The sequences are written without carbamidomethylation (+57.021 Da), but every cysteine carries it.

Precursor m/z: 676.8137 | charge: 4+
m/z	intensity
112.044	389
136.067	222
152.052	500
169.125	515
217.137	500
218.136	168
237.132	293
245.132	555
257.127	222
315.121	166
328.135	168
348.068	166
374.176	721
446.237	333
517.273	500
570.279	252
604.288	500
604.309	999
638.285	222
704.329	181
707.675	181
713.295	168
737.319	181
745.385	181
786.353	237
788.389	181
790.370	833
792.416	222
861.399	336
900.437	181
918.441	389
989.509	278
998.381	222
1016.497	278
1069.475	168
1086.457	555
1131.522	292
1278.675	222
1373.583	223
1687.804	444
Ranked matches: {"LMEIAQQQHAQQQT[Phospho]AGADASANNAK": "90%"}
Mods: phosphorylation on T14
Mass error: +6.8 ppm
From protein: Chaperone protein DnaK (dnaK, P0A6Z0)
Protein's organism: Escherichia coli
Measured neutral mass: 2703.226 Da
Order taken from the database: L1-M2, I4-A15, D18-A19, N22-K25
Identified fragments:
217.137 a2
245.132 b2
374.176 b3
446.237 y4
517.273 y5
604.309 y6
790.370 y8
861.399 y9
918.441 y10

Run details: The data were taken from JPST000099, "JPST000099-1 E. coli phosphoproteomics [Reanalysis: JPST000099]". The sample is from Escherichia coli. Experimental condition: extract: phosphopeptide enrichment. Cleavage enzyme: trypsin. The mass spectrometer was TripleTOF 5600.